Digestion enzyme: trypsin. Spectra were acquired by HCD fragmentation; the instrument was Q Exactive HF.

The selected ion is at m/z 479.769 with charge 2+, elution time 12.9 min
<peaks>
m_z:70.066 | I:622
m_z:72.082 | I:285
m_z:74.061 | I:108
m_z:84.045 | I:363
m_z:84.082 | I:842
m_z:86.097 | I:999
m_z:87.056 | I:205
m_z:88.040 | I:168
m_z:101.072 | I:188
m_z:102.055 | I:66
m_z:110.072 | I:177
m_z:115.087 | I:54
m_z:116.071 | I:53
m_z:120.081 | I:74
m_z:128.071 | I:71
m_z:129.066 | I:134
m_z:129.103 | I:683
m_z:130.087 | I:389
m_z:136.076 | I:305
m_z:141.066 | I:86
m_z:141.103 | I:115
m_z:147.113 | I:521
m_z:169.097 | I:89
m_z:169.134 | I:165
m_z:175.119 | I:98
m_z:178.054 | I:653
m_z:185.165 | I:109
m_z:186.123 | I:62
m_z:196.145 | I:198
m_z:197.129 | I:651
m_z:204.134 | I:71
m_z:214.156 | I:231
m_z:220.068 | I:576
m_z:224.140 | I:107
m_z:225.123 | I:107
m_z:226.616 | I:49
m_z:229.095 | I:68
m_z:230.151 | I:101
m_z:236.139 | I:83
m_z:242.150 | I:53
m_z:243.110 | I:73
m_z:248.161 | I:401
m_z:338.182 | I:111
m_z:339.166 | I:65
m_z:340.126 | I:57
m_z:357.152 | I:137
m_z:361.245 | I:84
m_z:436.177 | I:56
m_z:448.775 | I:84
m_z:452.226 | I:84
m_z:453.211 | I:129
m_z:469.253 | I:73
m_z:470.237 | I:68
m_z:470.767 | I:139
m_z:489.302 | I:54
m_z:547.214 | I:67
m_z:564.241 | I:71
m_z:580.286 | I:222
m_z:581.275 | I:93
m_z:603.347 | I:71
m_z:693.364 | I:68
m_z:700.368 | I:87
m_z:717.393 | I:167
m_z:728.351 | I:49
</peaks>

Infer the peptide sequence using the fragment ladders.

Converting the precursor at m/z 479.769 (2+) to neutral mass gives 957.523 Da.

y series, read from the C-terminus, beginning at water plus a proton (19.018):
y1 147.113: +128.095 = K
y2 248.161: +101.048 = T
y3 361.245: +113.084 = L/I
y4 489.302: +128.057 = Q
y5 603.347: +114.045 = N
y6 717.393: +114.046 = N
The gap from the last y ion to the whole peptide (MH+) is 241.14, which corresponds to tentatively L/I + Q, order unknown

Take a proton (1.007) as the start and read the b series from the N-terminus:
b2 242.150: +241.143 = tentatively L/I + Q, order unknown
b4 470.237: +228.087 = tentatively M + P, or N + N, order unknown

Reading, N- to C-terminus: [gap 241.143]NNQLTK (unresolved stretches are given as masses). L is written for L/I.

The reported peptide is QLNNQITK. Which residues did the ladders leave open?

QL weighs 241.143, for the gap of 241.143.
Its calculated mass is 957.524 Da, and the precursor gives 957.523.

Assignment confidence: high, 99%
Peak labels:
m/z 147.11: y1 +K
m/z 248.16: y2 +T
m/z 361.25: y3 +I
m/z 489.30: y4 +Q
m/z 603.35: y5 +N
m/z 717.39: y6 +N
m/z 242.15: b2 +QL
m/z 470.24: b4 +NN
m/z 129.10: y1-H2O
m/z 130.09: y1-NH3
m/z 230.15: y2-H2O
m/z 700.37: y6-NH3
m/z 224.14: b2-H2O
m/z 225.12: b2-NH3
m/z 338.18: b3-H2O
m/z 339.17: b3-NH3
m/z 452.23: b4-H2O
m/z 453.21: b4-NH3
m/z 580.29: b5-H2O
m/z 581.28: b5-NH3
m/z 693.36: b6-H2O
m/z 101.07: a1
m/z 214.16: a2
m/z 470.77: precursor-H2O++
m/z 357.15: int NNQ
m/z 74.06: T immonium
m/z 84.05: Q-NH3 immonium
m/z 84.08: K-NH3 immonium
m/z 86.10: L/I immonium
m/z 87.06: N immonium